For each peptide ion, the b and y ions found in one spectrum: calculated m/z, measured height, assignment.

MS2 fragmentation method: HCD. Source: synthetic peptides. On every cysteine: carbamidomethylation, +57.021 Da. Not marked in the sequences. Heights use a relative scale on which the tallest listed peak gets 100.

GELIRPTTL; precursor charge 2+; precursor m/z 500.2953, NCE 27
• 132.102; 24 [y1]
• 187.071; 57 [b2]
• 233.150; 17 [y2]
• 300.155; 39 [b3]
• 407.263; 15 [y7²⁺]
• 413.239; 5 [b4]
• 431.250; 24 [y4]
• 434.748; 7 [b8²⁺]
• 569.341; 36 [b5]
• 587.351; 70 [y5]
• 666.393; 1 [b6]
• 700.435; 100 [y6]
• 767.441; 16 [b7]
• 813.519; 99 [y7]
• 868.489; 31 [b8]

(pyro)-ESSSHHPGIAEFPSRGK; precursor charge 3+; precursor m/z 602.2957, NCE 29
• 147.113; 1 [y1]
• 272.664; 20 [y5²⁺]
• 346.198; 19 [y6²⁺]
• 401.167; 30 [b8²⁺]
• 410.719; 2 [y7²⁺]
• 446.238; 11 [y8²⁺]
• 447.267; 6 [y4]
• 457.709; 36 [b9²⁺]
• 493.228; 39 [b10²⁺]
• 502.780; 2 [y9²⁺]
• 510.194; 9 [b5]
• 531.291; 1 [y10²⁺]
• 544.320; 100 [y5]
• 557.749; 82 [b11²⁺]
• 579.817; 35 [y11²⁺]
• 631.283; 25 [b12²⁺]
• 647.253; 39 [b6]
• 648.346; 6 [y12²⁺]
• 691.389; 35 [y6]
• 716.876; 3 [y13²⁺]
• 801.327; 10 [b8]
• 820.431; 26 [y7]
• 891.468; 24 [y8]
• 914.411; 10 [b9]
• 985.449; 6 [b10]
• 1004.552; 3 [y9]
• 1061.574; 2 [y10]
• 1114.491; 15 [b11]
• 1158.627; 2 [y11]
• 1261.560; 3 [b12]

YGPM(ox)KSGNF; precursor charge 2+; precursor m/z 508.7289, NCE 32
• 166.086; 41 [y1]
• 221.092; 25 [b2]
• 280.129; 4 [y2]
• 318.145; 3 [b3]
• 398.687; 100 [y7²⁺]
• 426.189; 4 [b8²⁺]
• 427.197; 38 [y8²⁺]
• 465.180; 7 [b4]
• 552.278; 22 [y5]
• 593.275; 4 [b5]
• 680.307; 1 [b6]
• 699.313; 19 [y6]
• 737.329; 7 [b7]
• 796.366; 24 [y7]
• 851.372; 9 [b8]
• 853.387; 30 [y8]

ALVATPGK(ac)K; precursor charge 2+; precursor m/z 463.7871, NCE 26
• 147.113; 6 [y1]
• 185.128; 82 [b2]
• 236.150; 1 [y4²⁺]
• 284.197; 36 [b3]
• 286.674; 5 [y5²⁺]
• 317.218; 5 [y2]
• 355.234; 6 [b4]
• 371.727; 9 [y7²⁺]
• 374.240; 4 [y3]
• 456.282; 4 [b5]
• 471.293; 84 [y4]
• 572.340; 46 [y5]
• 643.377; 100 [y6]
• 742.446; 87 [y7]

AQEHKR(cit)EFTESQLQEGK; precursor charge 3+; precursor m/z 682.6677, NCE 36
• 147.113; 20 [y1]
• 200.103; 77 [b2]
• 204.134; 76 [y2]
• 231.121; 6 [y4²⁺]
• 329.146; 10 [b3]
• 333.177; 52 [y3]
• 376.196; 4 [b6²⁺]
• 395.209; 12 [y7²⁺]
• 461.235; 46 [y4]
• 466.204; 24 [b4]
• 574.320; 68 [y5]
• 594.299; 25 [b5]
• 629.297; 3 [b10²⁺]
• 672.813; 9 [b11²⁺]
• 702.378; 24 [y6]
• 736.842; 9 [b12²⁺]
• 751.385; 4 [b6]
• 789.410; 100 [y7]
• 793.384; 9 [b13²⁺]
• 880.427; 5 [b7]
• 918.453; 49 [y8]
• 1019.500; 50 [y9]
• 1166.569; 16 [y10]
• 1295.611; 11 [y11]

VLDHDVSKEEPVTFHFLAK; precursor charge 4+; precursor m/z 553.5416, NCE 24
• 147.113; 7 [y1]
• 213.160; 16 [b2]
• 218.150; 2 [y2]
• 308.184; 7 [y5²⁺]
• 328.187; 2 [b3]
• 381.719; 2 [y6²⁺]
• 417.207; 2 [b11³⁺]
• 432.242; 5 [y7²⁺]
• 447.738; 2 [b8²⁺]
• 478.302; 9 [y4]
• 482.598; 2 [y12³⁺]
• 511.608; 2 [y13³⁺]
• 512.259; 5 [b9²⁺]
• 530.303; 21 [y9²⁺]
• 544.631; 14 [y14³⁺]
• 576.780; 9 [b10²⁺]
• 578.621; 9 [b15³⁺]
• 580.273; 9 [b5]
• 582.974; 2 [y15³⁺]
• 615.361; 7 [y5]
• 625.307; 7 [b11²⁺]
• 627.644; 7 [b16³⁺]
• 628.660; 19 [y16³⁺]
• 659.346; 7 [y11²⁺]
• 665.339; 7 [b17³⁺]
• 667.002; 100 [y17³⁺]
• 674.841; 7 [b12²⁺]
• 679.341; 5 [b6]
• 689.018; 12 [b18³⁺]
• 704.697; 42 [y18³⁺]
• 725.365; 5 [b13²⁺]
• 762.430; 5 [y6]
• 766.373; 5 [b7]
• 798.899; 5 [b14²⁺]
• 863.477; 12 [y7]
• 873.957; 5 [y15²⁺]
• 894.468; 2 [b8]
• 1059.599; 5 [y9]

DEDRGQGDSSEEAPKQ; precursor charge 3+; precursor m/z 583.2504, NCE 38
• 147.076; 22 [y1]
• 186.616; 2 [y3²⁺]
• 245.077; 16 [b2]
• 275.171; 27 [y2]
• 351.146; 1 [b6²⁺]
• 372.224; 100 [y3]
• 437.170; 3 [b8²⁺]
• 443.261; 30 [y4]
• 516.205; 7 [b4]
• 572.304; 16 [y5]
• 573.226; 3 [b5]
• 701.285; 7 [b6]
• 752.337; 2 [y14²⁺]
• 758.306; 13 [b7]
• 788.378; 7 [y7]
• 801.337; 2 [b15²⁺]
• 873.333; 29 [b8]
• 875.411; 3 [y8]
• 960.365; 6 [b9]
• 1047.397; 4 [b10]
• 1176.440; 2 [b11]

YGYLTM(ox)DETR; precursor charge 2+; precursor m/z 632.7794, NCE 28
• 175.119; 4 [y1]
• 221.092; 25 [b2]
• 276.167; 12 [y2]
• 384.155; 62 [b3]
• 384.663; 7 [y6²⁺]
• 405.209; 7 [y3]
• 441.205; 9 [y7²⁺]
• 497.239; 6 [b4]
• 520.236; 11 [y4]
• 522.737; 21 [y8²⁺]
• 551.248; 4 [y9²⁺]
• 598.287; 2 [b5]
• 667.272; 26 [y5]
• 768.319; 100 [y6]
• 881.403; 53 [y7]
• 1044.467; 12 [y8]
• 1101.488; 21 [y9]

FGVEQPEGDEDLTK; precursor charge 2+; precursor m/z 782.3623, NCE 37
• 147.113; 15 [y1]
• 205.097; 95 [b2]
• 248.160; 30 [y2]
• 304.166; 48 [b3]
• 361.245; 24 [y3]
• 433.208; 24 [b4]
• 476.271; 26 [y4]
• 502.233; 15 [y9²⁺]
• 561.267; 4 [b5]
• 605.314; 29 [y5]
• 720.341; 7 [y6]
• 777.362; 36 [y7]
• 906.405; 15 [y8]
• 1003.458; 100 [y9]
• 1131.516; 1 [y10]
• 1260.559; 4 [y11]

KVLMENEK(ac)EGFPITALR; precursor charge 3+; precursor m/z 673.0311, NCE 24
• 175.119; 2 [y1]
• 335.716; 47 [y6²⁺]
• 341.255; 6 [b3]
• 409.250; 3 [y7²⁺]
• 460.288; 8 [y4]
• 472.295; 2 [b4]
• 507.768; 4 [b8²⁺]
• 572.289; 8 [b9²⁺]
• 573.372; 5 [y5]
• 600.800; 17 [b10²⁺]
• 601.338; 6 [b5]
• 670.425; 100 [y6]
• 674.334; 6 [b11²⁺]
• 817.493; 6 [y7]
• 844.423; 3 [b7]
• 874.515; 23 [y8]
• 1003.557; 13 [y9]
• 1014.529; 9 [b8]
• 1143.571; 4 [b9]
• 1200.593; 18 [b10]
• 1347.661; 17 [b11]

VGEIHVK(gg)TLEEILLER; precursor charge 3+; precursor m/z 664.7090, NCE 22
• 157.097; 11 [b2]
• 175.119; 14 [y1]
• 304.162; 29 [y2]
• 417.246; 59 [y3]
• 439.248; 21 [b7²⁺]
• 489.772; 16 [b8²⁺]
• 530.330; 94 [y4]
• 546.314; 96 [b9²⁺]
• 558.319; 13 [y9²⁺]
• 610.835; 82 [b10²⁺]
• 635.351; 20 [b6]
• 643.414; 48 [y5]
• 675.357; 78 [b11²⁺]
• 679.388; 21 [y10²⁺]
• 731.899; 100 [b12²⁺]
• 772.456; 65 [y6]
• 788.441; 77 [b13²⁺]
• 797.452; 33 [y12²⁺]
• 844.983; 28 [b14²⁺]
• 853.994; 24 [y13²⁺]
• 877.489; 17 [b7]
• 901.499; 77 [y7]
• 909.504; 15 [b15²⁺]
• 918.515; 17 [y14²⁺]
• 947.026; 52 [y15²⁺]
• 1014.583; 11 [y8]
• 1091.621; 12 [b9]
• 1115.631; 13 [y9]

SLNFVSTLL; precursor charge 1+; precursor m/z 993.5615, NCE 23
• 245.186; 1 [y2]
• 315.166; 15 [b3]
• 433.266; 6 [y4]
• 462.235; 58 [b4]
• 532.334; 11 [y5]
• 561.303; 100 [b5]
• 648.335; 27 [b6]
• 679.403; 8 [y6]
• 749.383; 34 [b7]
• 793.445; 5 [y7]
• 862.467; 81 [b8]